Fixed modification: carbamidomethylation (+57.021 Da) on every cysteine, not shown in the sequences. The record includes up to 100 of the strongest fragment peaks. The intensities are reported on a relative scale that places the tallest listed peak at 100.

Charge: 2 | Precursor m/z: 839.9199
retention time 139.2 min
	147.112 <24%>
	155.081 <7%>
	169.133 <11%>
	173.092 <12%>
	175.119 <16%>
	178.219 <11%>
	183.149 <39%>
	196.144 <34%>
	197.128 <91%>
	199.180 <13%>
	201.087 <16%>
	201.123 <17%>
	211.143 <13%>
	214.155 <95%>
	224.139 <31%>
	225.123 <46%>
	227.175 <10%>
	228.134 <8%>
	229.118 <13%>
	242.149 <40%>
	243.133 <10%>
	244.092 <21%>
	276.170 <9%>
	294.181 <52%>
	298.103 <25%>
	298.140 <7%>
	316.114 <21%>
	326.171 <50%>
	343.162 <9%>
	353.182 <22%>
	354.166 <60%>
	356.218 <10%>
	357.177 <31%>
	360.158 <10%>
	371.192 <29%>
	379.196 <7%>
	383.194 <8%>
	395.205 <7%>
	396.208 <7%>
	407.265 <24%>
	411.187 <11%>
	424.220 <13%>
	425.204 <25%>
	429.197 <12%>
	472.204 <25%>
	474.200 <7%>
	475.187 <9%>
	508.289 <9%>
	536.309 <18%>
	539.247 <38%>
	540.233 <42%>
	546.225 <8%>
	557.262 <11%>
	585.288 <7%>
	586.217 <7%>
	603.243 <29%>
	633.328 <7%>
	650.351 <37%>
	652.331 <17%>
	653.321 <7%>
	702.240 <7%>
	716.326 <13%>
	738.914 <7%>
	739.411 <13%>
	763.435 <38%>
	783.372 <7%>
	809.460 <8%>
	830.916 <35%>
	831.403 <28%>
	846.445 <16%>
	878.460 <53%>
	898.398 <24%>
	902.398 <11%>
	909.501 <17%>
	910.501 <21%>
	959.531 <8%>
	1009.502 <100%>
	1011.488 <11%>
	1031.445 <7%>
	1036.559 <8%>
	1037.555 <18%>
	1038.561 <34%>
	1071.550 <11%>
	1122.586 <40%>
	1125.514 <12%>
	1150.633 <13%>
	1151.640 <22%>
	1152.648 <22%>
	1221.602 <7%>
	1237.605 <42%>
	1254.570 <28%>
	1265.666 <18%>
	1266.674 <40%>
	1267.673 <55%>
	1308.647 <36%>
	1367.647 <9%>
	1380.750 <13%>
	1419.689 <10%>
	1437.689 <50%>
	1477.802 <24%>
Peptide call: QLEADIMDINEIFK [0.99]
Modified residues: none; Formula: C74H119N17O25S; Calculated monoisotopic mass: 1677.8284 Da; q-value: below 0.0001; Neutral mass: 1677.825 Da
Labelled peaks: 147.112 (y1+); 173.092 (internal-EA-CO); 201.087 (internal-EA); 201.123 (internal-DI-CO); 214.155 (a2+); 224.139 (b2-H2O+); 225.123 (b2-NH3+); 228.134 (internal-IN); 229.118 (internal-DI); 242.149 (b2+); 243.133 (internal-LE); 244.092 (internal-NE); 276.170 (y2-H2O+); 294.181 (y2+); 298.103 (internal-EAD-H2O); 316.114 (internal-EAD); 343.162 (internal-DIN); 353.182 (b3-H2O+); 354.166 (b3-NH3+); 357.177 (internal-INE); 360.158 (internal-DIM); 371.192 (b3+); 407.265 (y3+); 424.220 (b4-H2O+); 425.204 (b4-NH3+); 429.197 (internal-LEAD); 472.204 (internal-DINE); 474.200 (internal-MDIN); 475.187 (internal-DIMD); 536.309 (y4+); 539.247 (b5-H2O+); 540.233 (b5-NH3+); 633.328 (y5-NH3+); 650.351 (y5+); 652.331 (b6-H2O+); 763.435 (y6+); 783.372 (b7-H2O+); 830.916 (precursor-H2O++); 831.403 (precursor-NH3++); 878.460 (y7+); 898.398 (b8-H2O+); 1009.502 (y8+); 1011.488 (b9-H2O+); 1122.586 (y9+); 1125.514 (b10-H2O+); 1237.605 (y10+); 1254.570 (b11-H2O+); 1308.647 (y11+); 1367.647 (b12-H2O+); 1419.689 (y12-H2O+); 1437.689 (y12+)

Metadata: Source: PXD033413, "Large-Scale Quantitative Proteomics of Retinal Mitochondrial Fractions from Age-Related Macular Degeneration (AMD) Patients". Sample: Homo sapiens. Sample conditions: material: retinal pigment epithelium, organelle-enriched fraction; clinical group: no AMD (Minnesota Grading System stage 1). The enzyme used for digestion was trypsin. The peptides were measured on Orbitrap Fusion Lumos.